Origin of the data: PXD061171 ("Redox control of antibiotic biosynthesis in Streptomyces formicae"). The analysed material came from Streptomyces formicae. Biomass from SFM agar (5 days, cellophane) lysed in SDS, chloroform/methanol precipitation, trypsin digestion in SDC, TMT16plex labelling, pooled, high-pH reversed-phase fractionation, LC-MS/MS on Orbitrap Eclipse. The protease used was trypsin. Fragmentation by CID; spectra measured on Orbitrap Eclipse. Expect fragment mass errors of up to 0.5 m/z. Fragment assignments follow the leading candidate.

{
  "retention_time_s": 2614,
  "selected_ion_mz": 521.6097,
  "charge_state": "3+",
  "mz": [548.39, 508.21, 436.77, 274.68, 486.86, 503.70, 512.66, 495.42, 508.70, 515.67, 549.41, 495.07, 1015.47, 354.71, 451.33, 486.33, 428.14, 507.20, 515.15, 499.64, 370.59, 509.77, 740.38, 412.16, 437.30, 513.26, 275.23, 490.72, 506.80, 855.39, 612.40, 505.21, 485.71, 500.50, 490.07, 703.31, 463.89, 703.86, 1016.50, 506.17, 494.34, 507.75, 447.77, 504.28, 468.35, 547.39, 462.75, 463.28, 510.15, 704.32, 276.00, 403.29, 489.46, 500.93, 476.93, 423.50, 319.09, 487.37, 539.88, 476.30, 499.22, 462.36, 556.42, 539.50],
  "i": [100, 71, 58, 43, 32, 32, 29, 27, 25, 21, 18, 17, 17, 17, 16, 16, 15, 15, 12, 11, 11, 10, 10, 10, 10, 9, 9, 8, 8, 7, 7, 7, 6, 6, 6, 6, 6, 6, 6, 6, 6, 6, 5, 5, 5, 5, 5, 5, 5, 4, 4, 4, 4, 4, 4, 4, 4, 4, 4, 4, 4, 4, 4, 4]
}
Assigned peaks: 548.39 is y(2) | 508.21 is b(6)++ | 274.68 is y(2)++ | 515.67 is prec-H2O+++ | 549.41 is y(2) isotope | 1015.47 is b(6) | 354.71 is y(3)++ | 451.33 is y(1) | 428.14 is b(5)++ | 370.59 is b(4)++ | 740.38 is b(4) | 412.16 is y(4)++ | 855.39 is b(5) | 612.40 is b(3) | 1016.50 is b(6) isotope | 476.30 is y(5)++
Leading candidate: (+304.21)-SGYQDC(+57.02)PK(+304.21)
Reliability: almost certain, 99%
Mods: a TMTpro tag on the N-terminus, carbamidomethylation on C6 and a TMTpro tag on K8; Molecular formula: C55[13C]14H109N13[15N]4O21S; Theoretical neutral mass: 1561.8056 Da; Cleavages seen: 5 of 7; Protein match: Secreted protein (KY5_3471c, A0A291Q9W5); Organism: Streptomyces formicae